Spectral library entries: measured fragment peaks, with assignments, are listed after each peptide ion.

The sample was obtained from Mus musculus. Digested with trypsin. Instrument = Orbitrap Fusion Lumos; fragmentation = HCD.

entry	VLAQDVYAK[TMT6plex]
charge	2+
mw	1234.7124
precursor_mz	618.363
│ n │ m/z │ abundance (%) │ Ion │
│ 1 │ 136.076 │ 7 │ imm Y │
│ 2 │ 176.160 │ 2 │  │
│ 3 │ 178.204 │ 6 │  │
│ 4 │ 183.076 │ 5 │  │
│ 5 │ 185.128 │ 4 │ int LA │
│ 6 │ 185.165 │ 33 │ a2 │
│ 7 │ 187.108 │ 3 │ int DV-CO │
│ 8 │ 200.103 │ 12 │ int AQ │
│ 9 │ 213.160 │ 31 │ b2 │
│ 10 │ 215.103 │ 3 │ int DV │
│ 11 │ 226.082 │ 3 │  │
│ 12 │ 227.066 │ 2 │  │
│ 13 │ 230.170 │ 34 │ intact tag │
│ 14 │ 244.093 │ 12 │ int QD │
│ 15 │ 284.197 │ 5 │ b3 │
│ 16 │ 298.104 │ 7 │  │
│ 17 │ 313.187 │ 3 │ int LAQ │
│ 18 │ 314.171 │ 3 │  │
│ 19 │ 315.130 │ 25 │ int AQD │
│ 20 │ 326.135 │ 2 │  │
│ 21 │ 343.161 │ 5 │ int QDV │
│ 22 │ 369.177 │ 3 │  │
│ 23 │ 376.276 │ 82 │ y1 │
│ 24 │ 386.204 │ 3 │  │
│ 25 │ 414.198 │ 3 │ int AQDV │
│ 26 │ 428.214 │ 4 │ int LAQD │
│ 27 │ 447.313 │ 54 │ y2 │
│ 28 │ 467.763 │ 5 │ y6-H2O++ │
│ 29 │ 505.318 │ 10 │  │
│ 30 │ 527.283 │ 3 │ b5 │
│ 31 │ 583.365 │ 2 │  │
│ 32 │ 600.393 │ 2 │  │
│ 33 │ 610.376 │ 100 │ y3 │
│ 34 │ 709.444 │ 34 │ y4 │
│ 35 │ 779.386 │ 2 │  │
│ 36 │ 824.471 │ 44 │ y5 │
│ 37 │ 935.502 │ 8 │ y6-NH3 │
│ 38 │ 952.529 │ 9 │ y6 │
│ 39 │ 991.469 │ 2 │  │
│ 40 │ 1023.566 │ 16 │ y7 │
ID confidence: high

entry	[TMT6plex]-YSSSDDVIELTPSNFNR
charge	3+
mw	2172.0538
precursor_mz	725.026
│ n │ m/z │ abundance (%) │ Ion │
│ 1 │ 120.081 │ 4 │ imm F │
│ 2 │ 175.119 │ 4 │ y1 │
│ 3 │ 178.199 │ 8 │  │
│ 4 │ 178.206 │ 8 │  │
│ 5 │ 215.139 │ 6 │ int LT │
│ 6 │ 230.170 │ 5 │ intact tag │
│ 7 │ 243.134 │ 4 │ int IE │
│ 8 │ 272.136 │ 3 │ y2-NH3 │
│ 9 │ 367.683 │ 3 │ y6++ │
│ 10 │ 376.276 │ 3 │  │
│ 11 │ 393.234 │ 4 │ b1 │
│ 12 │ 473.329 │ 3 │  │
│ 13 │ 480.265 │ 2 │ b2 │
│ 14 │ 550.274 │ 2 │ y4 │
│ 15 │ 567.298 │ 4 │ b3 │
│ 16 │ 611.835 │ 3 │  │
│ 17 │ 637.306 │ 5 │ y5 │
│ 18 │ 654.329 │ 4 │ b4 │
│ 19 │ 668.377 │ 2 │  │
│ 20 │ 716.348 │ 3 │ y6-H2O │
│ 21 │ 717.332 │ 5 │ y6-NH3 │
│ 22 │ 734.358 │ 38 │ y6 │
│ 23 │ 769.356 │ 10 │ b5 │
│ 24 │ 770.460 │ 2 │  │
│ 25 │ 771.465 │ 3 │  │
│ 26 │ 791.379 │ 7 │  │
│ 27 │ 808.411 │ 3 │  │
│ 28 │ 812.398 │ 4 │  │
│ 29 │ 835.405 │ 15 │ y7 │
│ 30 │ 883.382 │ 3 │  │
│ 31 │ 884.383 │ 100 │ b6 │
│ 32 │ 930.479 │ 3 │ y8-H2O │
│ 33 │ 948.489 │ 11 │ y8 │
│ 34 │ 955.456 │ 4 │ a7 │
│ 35 │ 983.452 │ 47 │ b7 │
│ 36 │ 1059.522 │ 5 │ y9-H2O │
│ 37 │ 1077.531 │ 11 │ y9 │
│ 38 │ 1096.536 │ 6 │ b8 │
│ 39 │ 1190.617 │ 3 │ y10 │
│ 40 │ 1225.578 │ 9 │ b9 │
ID confidence: high

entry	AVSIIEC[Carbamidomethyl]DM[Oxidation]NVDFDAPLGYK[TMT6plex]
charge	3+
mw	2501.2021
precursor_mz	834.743
│ n │ m/z │ abundance (%) │ Ion │
│ 1 │ 120.081 │ 19 │ imm F │
│ 2 │ 136.076 │ 7 │ imm Y │
│ 3 │ 143.118 │ 16 │ a2 │
│ 4 │ 171.113 │ 10 │ b2 │
│ 5 │ 173.128 │ 8 │ int SI-CO │
│ 6 │ 175.119 │ 5 │  │
│ 7 │ 178.201 │ 36 │  │
│ 8 │ 178.207 │ 4 │  │
│ 9 │ 183.149 │ 28 │ int PL-CO │
│ 10 │ 201.123 │ 6 │ int SI │
│ 11 │ 211.144 │ 10 │ int PL │
│ 12 │ 230.170 │ 25 │ intact tag │
│ 13 │ 235.107 │ 13 │ int DF-CO │
│ 14 │ 240.134 │ 17 │ b3-H2O │
│ 15 │ 258.145 │ 16 │ b3 │
│ 16 │ 263.070 │ 5 │ int DM[Oxidation] │
│ 17 │ 263.103 │ 8 │ int DF │
│ 18 │ 268.165 │ 7 │ int PLG │
│ 19 │ 314.208 │ 4 │ int SII │
│ 20 │ 325.224 │ 5 │  │
│ 21 │ 343.234 │ 4 │ a4 │
│ 22 │ 353.218 │ 20 │ b4-H2O │
│ 23 │ 371.229 │ 6 │ b4 │
│ 24 │ 376.276 │ 49 │ y1 │
│ 25 │ 378.130 │ 5 │ int DFD │
│ 26 │ 387.098 │ 5 │  │
│ 27 │ 403.752 │ 5 │ y5++ │
│ 28 │ 423.101 │ 5 │ int C[Carbamidomethyl]DM[Oxidation] │
│ 29 │ 484.314 │ 4 │ b5 │
│ 30 │ 537.144 │ 5 │ int C[Carbamidomethyl]DM[Oxidation]N │
│ 31 │ 539.339 │ 32 │ y2 │
│ 32 │ 559.281 │ 4 │  │
│ 33 │ 596.361 │ 100 │ y3 │
│ 34 │ 636.212 │ 5 │  │
│ 35 │ 709.445 │ 36 │ y4 │
│ 36 │ 747.245 │ 6 │  │
│ 37 │ 806.498 │ 66 │ y5 │
│ 38 │ 877.535 │ 13 │ y6 │
│ 39 │ 992.560 │ 5 │ y7 │
│ 40 │ 1255.662 │ 5 │  │
ID confidence: high

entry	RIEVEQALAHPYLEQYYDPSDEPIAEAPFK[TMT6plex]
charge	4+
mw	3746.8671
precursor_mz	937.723
│ n │ m/z │ abundance (%) │ Ion │
│ 1 │ 136.076 │ 11 │ imm Y │
│ 2 │ 178.199 │ 16 │  │
│ 3 │ 178.206 │ 15 │  │
│ 4 │ 183.149 │ 17 │ int PI-CO │
│ 5 │ 211.144 │ 9 │ int PI │
│ 6 │ 230.170 │ 14 │ intact tag │
│ 7 │ 272.088 │ 9 │  │
│ 8 │ 282.181 │ 8 │ int PIA │
│ 9 │ 300.119 │ 13 │ int DPS │
│ 10 │ 310.702 │ 7 │ y3++ │
│ 11 │ 376.276 │ 42 │ y1 │
│ 12 │ 385.172 │ 8 │  │
│ 13 │ 429.162 │ 11 │ int PSDE │
│ 14 │ 473.328 │ 16 │  │
│ 15 │ 503.250 │ 7 │ int PYLE │
│ 16 │ 523.344 │ 16 │ y2 │
│ 17 │ 574.314 │ 7 │ b10++ │
│ 18 │ 620.397 │ 100 │ y3 │
│ 19 │ 691.434 │ 25 │ y4 │
│ 20 │ 704.372 │ 9 │ b12++ │
│ 21 │ 704.874 │ 12 │ b12++ 13C │
│ 22 │ 761.417 │ 8 │  │
│ 23 │ 820.477 │ 12 │ y5 │
│ 24 │ 825.436 │ 13 │ b14++ │
│ 25 │ 889.465 │ 17 │ b15++ │
│ 26 │ 889.966 │ 24 │ b15++ 13C │
│ 27 │ 891.514 │ 15 │ y6 │
│ 28 │ 939.526 │ 8 │ b8 │
│ 29 │ 957.500 │ 6 │  │
│ 30 │ 970.997 │ 10 │ b16++ │
│ 31 │ 971.499 │ 19 │ b16++ 13C │
│ 32 │ 1010.562 │ 28 │ b9 │
│ 33 │ 1053.030 │ 10 │  │
│ 34 │ 1072.462 │ 12 │  │
│ 35 │ 1101.652 │ 7 │ y8 │
│ 36 │ 1110.042 │ 26 │ b18++ │
│ 37 │ 1110.544 │ 47 │ b18++ 13C │
│ 38 │ 1119.628 │ 16 │ a10 │
│ 39 │ 1147.622 │ 56 │ b10 │
│ 40 │ 1324.620 │ 11 │  │
ID confidence: high

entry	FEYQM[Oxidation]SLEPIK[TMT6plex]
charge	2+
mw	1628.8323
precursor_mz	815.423
│ n │ m/z │ abundance (%) │ Ion │
│ 1 │ 120.081 │ 11 │ imm F │
│ 2 │ 136.076 │ 16 │ imm Y │
│ 3 │ 175.119 │ 6 │  │
│ 4 │ 178.200 │ 10 │  │
│ 5 │ 181.097 │ 7 │  │
│ 6 │ 183.149 │ 4 │  │
│ 7 │ 230.170 │ 23 │ intact tag │
│ 8 │ 235.075 │ 4 │ int M[Oxidation]S │
│ 9 │ 249.123 │ 14 │ a2 │
│ 10 │ 255.145 │ 3 │  │
│ 11 │ 259.075 │ 4 │  │
│ 12 │ 272.172 │ 17 │  │
│ 13 │ 275.103 │ 5 │  │
│ 14 │ 277.118 │ 21 │ b2 │
│ 15 │ 292.129 │ 11 │ int YQ │
│ 16 │ 328.096 │ 3 │  │
│ 17 │ 330.234 │ 5 │  │
│ 18 │ 346.107 │ 5 │  │
│ 19 │ 358.229 │ 8 │  │
│ 20 │ 376.276 │ 40 │ y1 │
│ 21 │ 439.164 │ 3 │ int YQM[Oxidation] │
│ 22 │ 440.182 │ 3 │ b3 │
│ 23 │ 443.141 │ 3 │  │
│ 24 │ 489.360 │ 9 │ y2 │
│ 25 │ 569.856 │ 3 │  │
│ 26 │ 570.357 │ 6 │  │
│ 27 │ 586.413 │ 100 │ y3 │
│ 28 │ 662.326 │ 9 │  │
│ 29 │ 697.445 │ 16 │ y4-H2O │
│ 30 │ 715.455 │ 21 │ y4 │
│ 31 │ 783.436 │ 3 │  │
│ 32 │ 800.362 │ 7 │  │
│ 33 │ 828.539 │ 10 │ y5 │
│ 34 │ 897.560 │ 3 │ y6-H2O │
│ 35 │ 915.571 │ 18 │ y6 │
│ 36 │ 998.608 │ 12 │ y7-CH4SO │
│ 37 │ 1042.653 │ 3 │  │
│ 38 │ 1062.607 │ 3 │ y7 │
│ 39 │ 1139.707 │ 6 │  │
│ 40 │ 1236.758 │ 3 │  │
ID confidence: high

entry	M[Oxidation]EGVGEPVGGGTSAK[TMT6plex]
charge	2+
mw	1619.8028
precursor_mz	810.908
│ n │ m/z │ abundance (%) │ Ion │
│ 1 │ 169.133 │ 10 │ int PV-CO │
│ 2 │ 178.202 │ 22 │  │
│ 3 │ 187.071 │ 5 │ int EG │
│ 4 │ 197.128 │ 2 │ int PV │
│ 5 │ 213.087 │ 2 │ b2-CH4SO │
│ 6 │ 230.170 │ 11 │ intact tag │
│ 7 │ 249.090 │ 7 │ a2 │
│ 8 │ 259.074 │ 7 │ b2-H2O │
│ 9 │ 268.129 │ 3 │  │
│ 10 │ 270.108 │ 6 │ b3-CH4SO │
│ 11 │ 277.085 │ 27 │ b2 │
│ 12 │ 296.124 │ 4 │  │
│ 13 │ 316.096 │ 3 │ b3-H2O │
│ 14 │ 325.150 │ 2 │  │
│ 15 │ 334.106 │ 24 │ b3 │
│ 16 │ 341.182 │ 3 │  │
│ 17 │ 353.145 │ 2 │  │
│ 18 │ 376.275 │ 15 │ y1 │
│ 19 │ 405.180 │ 12 │ a4 │
│ 20 │ 418.128 │ 3 │  │
│ 21 │ 426.198 │ 4 │ b5-CH4SO │
│ 22 │ 433.175 │ 4 │ b4 │
│ 23 │ 447.313 │ 10 │ y2 │
│ 24 │ 501.793 │ 6 │ y9++ │
│ 25 │ 534.344 │ 15 │ y3 │
│ 26 │ 537.230 │ 2 │  │
│ 27 │ 555.240 │ 4 │ b6-CH4SO │
│ 28 │ 619.238 │ 2 │ b6 │
│ 29 │ 635.391 │ 8 │ y4 │
│ 30 │ 692.413 │ 10 │ y5 │
│ 31 │ 749.435 │ 14 │ y6 │
│ 32 │ 778.923 │ 10 │  │
│ 33 │ 788.445 │ 3 │ y7-H2O │
│ 34 │ 806.456 │ 69 │ y7 │
│ 35 │ 905.524 │ 13 │ y8 │
│ 36 │ 984.567 │ 7 │ y9-H2O │
│ 37 │ 1002.577 │ 100 │ y9 │
│ 38 │ 1131.617 │ 3 │ y10 │
│ 39 │ 1170.631 │ 5 │ y11-H2O │
│ 40 │ 1188.641 │ 22 │ y11 │
ID confidence: high